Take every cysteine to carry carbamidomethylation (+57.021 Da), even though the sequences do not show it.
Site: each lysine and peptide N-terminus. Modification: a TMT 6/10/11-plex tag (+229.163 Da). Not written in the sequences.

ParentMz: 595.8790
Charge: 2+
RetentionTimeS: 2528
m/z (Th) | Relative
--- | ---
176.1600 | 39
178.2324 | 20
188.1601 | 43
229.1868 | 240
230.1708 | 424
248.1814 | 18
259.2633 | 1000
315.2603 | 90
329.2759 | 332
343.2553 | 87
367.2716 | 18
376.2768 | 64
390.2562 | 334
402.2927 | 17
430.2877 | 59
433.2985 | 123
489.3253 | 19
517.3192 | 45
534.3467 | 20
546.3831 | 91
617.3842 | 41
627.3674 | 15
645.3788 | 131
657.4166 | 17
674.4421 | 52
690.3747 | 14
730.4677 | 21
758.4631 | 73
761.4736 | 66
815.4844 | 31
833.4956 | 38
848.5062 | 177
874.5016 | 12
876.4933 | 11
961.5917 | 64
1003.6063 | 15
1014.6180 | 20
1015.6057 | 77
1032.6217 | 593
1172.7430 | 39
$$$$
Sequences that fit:
* LSSQLGK	confident
Modified residues: only the fixed ones
Chemical formula: C47[13C]8H97N11[15N]2O15
Calculated mass: 1189.7436 Da
Precursor mass error: -0.1 ppm
Bonds covered: 6 of 6
Source protein: 5-oxoprolinase subunit C (pxpC, Q7WY77)
Species: Bacillus subtilis
Neutral mass: 1189.743 Da
Assignments: 376.2768: y1; 433.2985: y2; 546.3831: y3; 674.4421: y4; 761.4736: y5; 848.5062: y6; 343.2553: b1; 430.2877: b2; 517.3192: b3; 645.3788: b4; 758.4631: b5; 815.4844: b6; 657.4166: y4-NH3; 627.3674: b4-H2O; 315.2603: a1; 402.2927: a2; 489.3253: a3; 617.3842: a4; 730.4677: a5; 230.1708: tag ion

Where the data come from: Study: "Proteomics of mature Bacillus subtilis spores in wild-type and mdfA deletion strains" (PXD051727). This sample is of Bacillus subtilis PY79 origin. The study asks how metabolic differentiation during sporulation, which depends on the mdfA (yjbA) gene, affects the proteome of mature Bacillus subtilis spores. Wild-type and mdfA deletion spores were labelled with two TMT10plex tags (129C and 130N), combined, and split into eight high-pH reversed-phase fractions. The sample: strain: PY79; material: mature spores; extract: high pH reversed-phase peptide fraction; fraction: 6. Proteins were cut into peptides with trypsin. Instrument | Orbitrap Fusion.